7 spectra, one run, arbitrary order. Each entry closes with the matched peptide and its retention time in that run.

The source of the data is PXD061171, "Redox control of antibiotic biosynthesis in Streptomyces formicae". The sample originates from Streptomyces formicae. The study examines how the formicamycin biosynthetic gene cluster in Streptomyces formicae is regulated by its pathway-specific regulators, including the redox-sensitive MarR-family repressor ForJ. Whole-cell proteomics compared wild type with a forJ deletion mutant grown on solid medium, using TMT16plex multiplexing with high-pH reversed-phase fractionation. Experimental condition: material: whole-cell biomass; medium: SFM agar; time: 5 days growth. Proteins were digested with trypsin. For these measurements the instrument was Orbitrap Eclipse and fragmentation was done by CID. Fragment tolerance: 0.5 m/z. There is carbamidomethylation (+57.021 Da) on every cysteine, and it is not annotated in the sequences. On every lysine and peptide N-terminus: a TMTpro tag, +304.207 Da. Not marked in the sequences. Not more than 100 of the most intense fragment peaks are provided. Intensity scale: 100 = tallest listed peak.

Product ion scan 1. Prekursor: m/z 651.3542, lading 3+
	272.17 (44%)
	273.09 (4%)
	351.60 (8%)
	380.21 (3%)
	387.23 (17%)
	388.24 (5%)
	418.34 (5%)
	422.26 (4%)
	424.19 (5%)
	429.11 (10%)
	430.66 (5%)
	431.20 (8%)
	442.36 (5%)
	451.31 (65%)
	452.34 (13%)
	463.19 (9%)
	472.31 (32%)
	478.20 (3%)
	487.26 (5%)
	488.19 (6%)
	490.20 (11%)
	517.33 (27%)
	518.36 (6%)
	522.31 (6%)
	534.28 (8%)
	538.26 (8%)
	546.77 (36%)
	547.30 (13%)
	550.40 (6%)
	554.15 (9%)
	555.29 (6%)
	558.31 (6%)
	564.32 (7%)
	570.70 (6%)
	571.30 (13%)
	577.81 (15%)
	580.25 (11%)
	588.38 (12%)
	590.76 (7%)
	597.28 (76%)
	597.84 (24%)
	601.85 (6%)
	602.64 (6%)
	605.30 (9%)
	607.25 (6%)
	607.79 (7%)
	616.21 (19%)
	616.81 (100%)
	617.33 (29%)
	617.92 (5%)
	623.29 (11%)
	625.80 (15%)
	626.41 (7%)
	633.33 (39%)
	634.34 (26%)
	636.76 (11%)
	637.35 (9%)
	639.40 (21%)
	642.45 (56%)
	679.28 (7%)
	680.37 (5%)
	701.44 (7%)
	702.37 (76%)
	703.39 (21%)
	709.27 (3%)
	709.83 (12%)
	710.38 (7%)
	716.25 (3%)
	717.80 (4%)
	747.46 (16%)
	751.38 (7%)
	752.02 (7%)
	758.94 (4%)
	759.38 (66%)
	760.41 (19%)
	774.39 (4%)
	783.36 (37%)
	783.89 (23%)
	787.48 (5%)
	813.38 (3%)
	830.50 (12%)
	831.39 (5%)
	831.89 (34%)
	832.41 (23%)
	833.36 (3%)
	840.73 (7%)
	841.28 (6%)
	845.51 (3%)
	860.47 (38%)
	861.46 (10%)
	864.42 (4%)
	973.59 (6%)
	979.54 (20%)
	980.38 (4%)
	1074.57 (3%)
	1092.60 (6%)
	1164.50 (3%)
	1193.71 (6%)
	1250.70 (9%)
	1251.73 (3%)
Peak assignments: 272.17: y2+, 380.21: y7++, 387.23: y3+, 388.24: y3+ isotope, 418.34: b1+, 487.26: y9++, 517.33: b2+, 518.36: b2+ isotope, 534.28: y4+, 546.77: b7++, 588.38: b8-H2O++ or y5-NH3+, 597.28: b8++, 605.30: y5+, 616.81: b9-H2O++, 625.80: b9++, 701.44: b4+, 702.37: y6+, 703.39: y6+ isotope, 759.38: y7+, 760.41: y7+ isotope, 783.36: b12++, 831.89: b13-H2O++, 860.47: y8+, 861.46: y8+ isotope, 864.42: b5+, 973.59: y9+, 979.54: b6+, 980.38: b6+ isotope, 1074.57: b7-H2O+, 1092.60: b7+, 1193.71: b8+, 1250.70: b9+
Best candidate: LVPSYDLTGPAFDPR
Confidence: near certain, 99%
tR = 85.4 min

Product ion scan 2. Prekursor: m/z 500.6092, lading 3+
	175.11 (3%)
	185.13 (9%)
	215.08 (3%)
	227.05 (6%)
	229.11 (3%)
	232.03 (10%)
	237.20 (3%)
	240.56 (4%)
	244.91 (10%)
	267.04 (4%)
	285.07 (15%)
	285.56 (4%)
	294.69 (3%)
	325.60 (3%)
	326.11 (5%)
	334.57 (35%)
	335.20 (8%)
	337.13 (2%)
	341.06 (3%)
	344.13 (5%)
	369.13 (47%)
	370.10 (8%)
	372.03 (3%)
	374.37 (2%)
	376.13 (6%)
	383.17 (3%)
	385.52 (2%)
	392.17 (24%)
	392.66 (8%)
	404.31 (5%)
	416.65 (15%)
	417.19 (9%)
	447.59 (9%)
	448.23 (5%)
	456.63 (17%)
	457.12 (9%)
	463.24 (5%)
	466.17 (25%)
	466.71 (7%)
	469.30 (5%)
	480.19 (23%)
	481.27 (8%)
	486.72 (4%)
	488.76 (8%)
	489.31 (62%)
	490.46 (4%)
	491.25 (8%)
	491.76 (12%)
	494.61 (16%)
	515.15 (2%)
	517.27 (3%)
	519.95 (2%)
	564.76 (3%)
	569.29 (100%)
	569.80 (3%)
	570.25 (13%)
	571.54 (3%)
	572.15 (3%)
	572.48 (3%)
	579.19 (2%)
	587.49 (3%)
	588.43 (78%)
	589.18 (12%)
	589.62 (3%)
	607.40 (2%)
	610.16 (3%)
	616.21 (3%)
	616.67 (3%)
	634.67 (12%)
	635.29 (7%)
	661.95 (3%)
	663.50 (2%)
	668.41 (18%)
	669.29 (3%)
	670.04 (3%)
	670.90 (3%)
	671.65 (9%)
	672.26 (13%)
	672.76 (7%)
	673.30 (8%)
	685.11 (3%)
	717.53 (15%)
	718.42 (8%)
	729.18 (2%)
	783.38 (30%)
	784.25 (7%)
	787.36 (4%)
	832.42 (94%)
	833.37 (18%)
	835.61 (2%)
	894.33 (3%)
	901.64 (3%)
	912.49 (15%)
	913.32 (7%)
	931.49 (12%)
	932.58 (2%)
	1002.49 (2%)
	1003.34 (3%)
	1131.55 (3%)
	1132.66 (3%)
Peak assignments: 175.11: y1+, 232.03: y2+, 285.07: y5++, 334.57: y6++, 369.13: y3+, 370.10: y3+ isotope, 376.13: b1+, 392.17: y7++, 416.65: b5++, 456.63: y8++, 466.17: b6++, 480.19: y4-H2O+, 481.27: y4-H2O+ isotope, 489.31: b2+, 490.46: b2+ isotope, 494.61: p-H2O+++, 569.29: y5+, 588.43: b3+, 634.67: b9++, 668.41: y6+, 669.29: y6+ isotope, 717.53: b4+, 718.42: b4+ isotope, 783.38: y7+, 784.25: y7+ isotope, 832.42: b5+, 833.37: b5+ isotope, 912.49: y8+, 913.32: y8+ isotope, 931.49: b6+, 932.58: b6+ isotope, 1002.49: b7+, 1131.55: b8+, 1132.66: b8+ isotope
Best candidate: ALVEDVAEHGR
Confidence: near certain, 99%
tR = 55.6 min

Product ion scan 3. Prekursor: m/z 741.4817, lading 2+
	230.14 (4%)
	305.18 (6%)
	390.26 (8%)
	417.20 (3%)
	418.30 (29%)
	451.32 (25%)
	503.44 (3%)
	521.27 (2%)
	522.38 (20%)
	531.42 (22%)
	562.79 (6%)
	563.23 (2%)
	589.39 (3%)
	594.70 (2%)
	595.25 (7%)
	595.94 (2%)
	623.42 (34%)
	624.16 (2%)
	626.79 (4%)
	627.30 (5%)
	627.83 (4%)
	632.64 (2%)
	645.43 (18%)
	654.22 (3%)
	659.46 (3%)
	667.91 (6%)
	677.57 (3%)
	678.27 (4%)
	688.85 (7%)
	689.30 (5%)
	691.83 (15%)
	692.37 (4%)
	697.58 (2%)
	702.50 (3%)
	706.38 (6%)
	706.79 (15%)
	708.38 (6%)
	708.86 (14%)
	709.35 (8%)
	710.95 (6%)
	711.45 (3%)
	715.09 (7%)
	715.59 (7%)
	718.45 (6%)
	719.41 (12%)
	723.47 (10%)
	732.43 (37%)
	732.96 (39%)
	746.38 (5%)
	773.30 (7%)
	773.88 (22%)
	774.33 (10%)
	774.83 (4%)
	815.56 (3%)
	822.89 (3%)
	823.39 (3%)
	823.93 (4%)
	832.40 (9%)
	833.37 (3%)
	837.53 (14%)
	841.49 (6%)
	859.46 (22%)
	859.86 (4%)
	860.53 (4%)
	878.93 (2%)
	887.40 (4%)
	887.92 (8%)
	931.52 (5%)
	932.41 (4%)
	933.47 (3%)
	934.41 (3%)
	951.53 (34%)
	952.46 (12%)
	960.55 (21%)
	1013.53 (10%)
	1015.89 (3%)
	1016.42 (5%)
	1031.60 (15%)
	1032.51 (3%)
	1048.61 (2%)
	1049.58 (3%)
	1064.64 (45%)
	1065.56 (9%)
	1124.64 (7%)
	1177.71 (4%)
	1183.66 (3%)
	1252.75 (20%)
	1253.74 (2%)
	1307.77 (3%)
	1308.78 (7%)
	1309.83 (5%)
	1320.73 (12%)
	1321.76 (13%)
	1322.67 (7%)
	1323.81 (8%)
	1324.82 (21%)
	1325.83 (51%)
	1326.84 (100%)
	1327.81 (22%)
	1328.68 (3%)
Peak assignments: 390.26: a1+, 418.30: b1+, 451.32: y1+, 503.44: a2+, 522.38: y2+, 531.42: b2+, 623.42: y3+, 645.43: b3+, 719.41: y4-NH3+, 732.96: p-H2O++, 746.38: b4+, 837.53: y5+, 841.49: b5-H2O+, 859.46: b5+, 951.53: y6+, 952.46: y6+ isotope, 960.55: b6+, 1013.53: b7-H2O+, 1031.60: b7+, 1032.51: b7+ isotope, 1064.64: y7+, 1065.56: y7+ isotope
Best candidate: LLNTLTAK
Confidence: near certain, 99%
tR = 80.2 min

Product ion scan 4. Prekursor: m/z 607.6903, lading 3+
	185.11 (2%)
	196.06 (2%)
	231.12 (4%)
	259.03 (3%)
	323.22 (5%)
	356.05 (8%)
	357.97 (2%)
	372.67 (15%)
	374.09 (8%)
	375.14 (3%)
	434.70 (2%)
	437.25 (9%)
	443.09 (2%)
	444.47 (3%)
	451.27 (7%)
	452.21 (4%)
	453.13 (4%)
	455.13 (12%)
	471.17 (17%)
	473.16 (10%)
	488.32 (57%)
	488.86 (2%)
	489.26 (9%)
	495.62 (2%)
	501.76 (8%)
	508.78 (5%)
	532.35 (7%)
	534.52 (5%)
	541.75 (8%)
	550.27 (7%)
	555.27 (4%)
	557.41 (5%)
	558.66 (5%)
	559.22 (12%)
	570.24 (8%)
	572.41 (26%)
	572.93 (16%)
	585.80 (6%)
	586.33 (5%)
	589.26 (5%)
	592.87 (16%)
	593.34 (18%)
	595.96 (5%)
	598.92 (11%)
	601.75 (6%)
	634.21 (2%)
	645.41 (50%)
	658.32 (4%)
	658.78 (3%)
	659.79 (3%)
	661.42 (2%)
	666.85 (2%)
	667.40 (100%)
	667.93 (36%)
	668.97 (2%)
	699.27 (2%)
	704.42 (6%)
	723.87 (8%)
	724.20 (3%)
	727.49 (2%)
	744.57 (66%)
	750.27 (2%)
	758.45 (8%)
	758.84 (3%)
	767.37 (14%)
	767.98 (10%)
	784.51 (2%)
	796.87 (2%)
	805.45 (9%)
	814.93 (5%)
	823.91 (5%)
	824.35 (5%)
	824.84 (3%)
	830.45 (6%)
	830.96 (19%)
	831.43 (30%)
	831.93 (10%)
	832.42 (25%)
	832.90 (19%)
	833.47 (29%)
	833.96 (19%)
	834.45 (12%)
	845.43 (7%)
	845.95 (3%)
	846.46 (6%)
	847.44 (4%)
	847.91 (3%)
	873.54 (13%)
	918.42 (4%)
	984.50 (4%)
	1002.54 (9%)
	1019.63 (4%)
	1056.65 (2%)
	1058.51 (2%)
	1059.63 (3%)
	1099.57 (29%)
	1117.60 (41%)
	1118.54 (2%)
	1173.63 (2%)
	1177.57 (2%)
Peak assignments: 488.32: y4+, 508.78: b6++, 557.41: b2-NH3+, 559.22: b7++, 586.33: y5-NH3+, 667.40: b9++, 704.42: y6+, 744.57: a4+, 767.37: b11++, 805.45: y7+, 918.42: y8+, 1099.57: b7-H2O+, 1117.60: b7+, 1118.54: b7+ isotope
Best candidate: RLPTMLTTDLSLR
Confidence: near certain, 98%
tR = 79.7 min

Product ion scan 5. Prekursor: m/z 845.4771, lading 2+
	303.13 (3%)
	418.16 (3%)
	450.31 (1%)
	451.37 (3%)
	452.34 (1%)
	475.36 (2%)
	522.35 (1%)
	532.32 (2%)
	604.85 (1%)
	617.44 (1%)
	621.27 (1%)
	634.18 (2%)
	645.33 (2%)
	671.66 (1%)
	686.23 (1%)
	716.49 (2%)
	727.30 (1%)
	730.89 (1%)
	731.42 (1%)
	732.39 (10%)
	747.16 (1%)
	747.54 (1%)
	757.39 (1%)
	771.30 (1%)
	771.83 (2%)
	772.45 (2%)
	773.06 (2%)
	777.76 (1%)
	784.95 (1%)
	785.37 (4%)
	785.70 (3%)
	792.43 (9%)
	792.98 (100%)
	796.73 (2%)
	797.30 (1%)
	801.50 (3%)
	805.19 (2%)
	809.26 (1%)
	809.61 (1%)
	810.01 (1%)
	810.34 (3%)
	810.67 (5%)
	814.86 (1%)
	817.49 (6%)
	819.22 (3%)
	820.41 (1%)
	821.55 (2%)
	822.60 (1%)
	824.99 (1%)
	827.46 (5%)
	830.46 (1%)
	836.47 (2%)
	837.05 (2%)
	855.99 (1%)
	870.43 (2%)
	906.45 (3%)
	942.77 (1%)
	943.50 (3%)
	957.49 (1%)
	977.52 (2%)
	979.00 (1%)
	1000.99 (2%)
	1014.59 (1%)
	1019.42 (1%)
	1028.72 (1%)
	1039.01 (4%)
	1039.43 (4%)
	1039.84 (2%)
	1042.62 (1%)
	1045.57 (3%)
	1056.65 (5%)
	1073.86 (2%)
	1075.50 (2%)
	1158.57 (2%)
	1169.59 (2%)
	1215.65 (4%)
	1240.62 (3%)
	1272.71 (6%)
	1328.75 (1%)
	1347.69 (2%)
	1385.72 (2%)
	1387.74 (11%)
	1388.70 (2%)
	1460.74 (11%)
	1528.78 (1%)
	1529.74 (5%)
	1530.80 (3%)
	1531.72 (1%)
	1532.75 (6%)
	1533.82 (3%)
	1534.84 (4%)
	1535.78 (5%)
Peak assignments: 303.13: y3+, 418.16: y4+, 532.32: b3+, 634.18: y6+, 836.47: p-H2O++, 943.50: b7+, 1045.57: y10+, 1056.65: b8+, 1158.57: y11+, 1215.65: y12+, 1272.71: b10+, 1387.74: b11+, 1388.70: b11+ isotope
Best candidate: GLGLANLLTDDGAR
Confidence: near certain, 99%
tR = 89.8 min

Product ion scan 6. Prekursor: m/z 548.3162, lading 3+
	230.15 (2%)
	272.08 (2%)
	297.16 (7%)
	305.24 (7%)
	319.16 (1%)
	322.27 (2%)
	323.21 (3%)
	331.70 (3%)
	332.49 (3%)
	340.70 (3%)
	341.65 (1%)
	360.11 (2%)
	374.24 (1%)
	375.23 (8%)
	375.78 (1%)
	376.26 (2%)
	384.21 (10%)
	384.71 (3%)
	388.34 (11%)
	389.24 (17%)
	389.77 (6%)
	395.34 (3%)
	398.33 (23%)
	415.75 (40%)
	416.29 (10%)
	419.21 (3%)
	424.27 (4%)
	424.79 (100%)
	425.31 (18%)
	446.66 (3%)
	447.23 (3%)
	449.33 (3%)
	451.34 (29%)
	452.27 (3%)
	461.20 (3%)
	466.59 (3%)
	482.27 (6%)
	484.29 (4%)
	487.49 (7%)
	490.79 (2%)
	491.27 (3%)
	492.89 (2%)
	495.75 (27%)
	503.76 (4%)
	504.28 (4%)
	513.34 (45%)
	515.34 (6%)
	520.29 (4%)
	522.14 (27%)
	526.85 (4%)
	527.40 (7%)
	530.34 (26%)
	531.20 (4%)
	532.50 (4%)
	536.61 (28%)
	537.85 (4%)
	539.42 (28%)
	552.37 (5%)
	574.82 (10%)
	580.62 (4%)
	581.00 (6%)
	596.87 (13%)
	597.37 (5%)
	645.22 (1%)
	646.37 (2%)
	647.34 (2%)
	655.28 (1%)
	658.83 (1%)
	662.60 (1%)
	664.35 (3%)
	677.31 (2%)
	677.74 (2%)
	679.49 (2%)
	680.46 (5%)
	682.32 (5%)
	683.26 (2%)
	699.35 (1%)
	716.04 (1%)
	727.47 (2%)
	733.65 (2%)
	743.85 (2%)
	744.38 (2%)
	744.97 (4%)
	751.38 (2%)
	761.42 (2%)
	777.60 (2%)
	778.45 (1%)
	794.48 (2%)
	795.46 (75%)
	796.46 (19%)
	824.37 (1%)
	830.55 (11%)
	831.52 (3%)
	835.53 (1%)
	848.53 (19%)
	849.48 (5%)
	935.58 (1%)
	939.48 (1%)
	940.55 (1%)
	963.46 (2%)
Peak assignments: 389.24: b4-H2O++, 398.33: b4++, 415.75: y5-H2O++, 424.79: y5++, 451.34: y1+, 452.27: y1+ isotope, 552.37: y2+, 664.35: b3-H2O+, 680.46: y3+, 682.32: b3+, 683.26: b3+ isotope, 795.46: b4+, 796.46: b4+ isotope, 830.55: y5-H2O+, 831.52: y5-H2O+ isotope, 848.53: y5+, 849.48: y5+ isotope, 963.46: b6+
Best candidate: EM[Oxidation]TIPAQTK
Confidence: near certain, 99%
tR = 49.9 min

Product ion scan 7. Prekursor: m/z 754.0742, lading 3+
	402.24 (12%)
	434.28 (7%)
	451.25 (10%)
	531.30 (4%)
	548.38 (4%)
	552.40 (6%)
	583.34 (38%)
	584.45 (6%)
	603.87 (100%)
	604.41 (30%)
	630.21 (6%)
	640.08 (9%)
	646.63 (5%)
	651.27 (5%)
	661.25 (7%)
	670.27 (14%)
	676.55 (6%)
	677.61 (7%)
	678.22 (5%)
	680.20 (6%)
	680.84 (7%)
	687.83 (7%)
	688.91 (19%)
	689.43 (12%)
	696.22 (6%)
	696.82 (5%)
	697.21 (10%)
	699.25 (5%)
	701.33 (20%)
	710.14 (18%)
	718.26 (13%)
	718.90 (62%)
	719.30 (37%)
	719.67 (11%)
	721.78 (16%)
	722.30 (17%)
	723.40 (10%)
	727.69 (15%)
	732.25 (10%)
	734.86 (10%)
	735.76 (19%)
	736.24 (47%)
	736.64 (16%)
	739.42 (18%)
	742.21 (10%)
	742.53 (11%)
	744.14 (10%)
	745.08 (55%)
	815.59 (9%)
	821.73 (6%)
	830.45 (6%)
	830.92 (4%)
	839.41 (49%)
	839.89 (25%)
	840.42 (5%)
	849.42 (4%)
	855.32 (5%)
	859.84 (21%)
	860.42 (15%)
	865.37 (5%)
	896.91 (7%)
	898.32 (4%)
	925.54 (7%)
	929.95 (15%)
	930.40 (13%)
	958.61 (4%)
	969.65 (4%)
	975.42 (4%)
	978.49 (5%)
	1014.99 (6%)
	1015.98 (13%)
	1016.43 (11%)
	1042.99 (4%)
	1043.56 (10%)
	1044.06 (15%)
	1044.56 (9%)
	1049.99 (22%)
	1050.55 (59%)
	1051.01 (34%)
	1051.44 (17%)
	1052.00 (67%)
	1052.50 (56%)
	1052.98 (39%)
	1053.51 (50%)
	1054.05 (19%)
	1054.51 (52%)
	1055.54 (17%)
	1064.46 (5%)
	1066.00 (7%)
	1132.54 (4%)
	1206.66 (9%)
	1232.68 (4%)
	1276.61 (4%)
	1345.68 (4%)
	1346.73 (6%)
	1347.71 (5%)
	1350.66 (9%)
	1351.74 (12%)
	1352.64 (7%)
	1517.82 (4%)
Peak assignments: 402.24: y4+, 531.30: y5+, 583.34: b2+, 584.45: b2+ isotope, 603.87: y9++, 670.27: b3+, 697.21: y11++, 839.41: y14++, 896.91: y15++, 929.95: b12++, 958.61: b13++, 1014.99: b14++, 1043.56: b15++, 1054.51: b7+, 1055.54: b7+ isotope, 1206.66: y9+
Best candidate: YDSPTADGSKVEGIGR
Confidence: near certain, 99%
tR = 55.4 min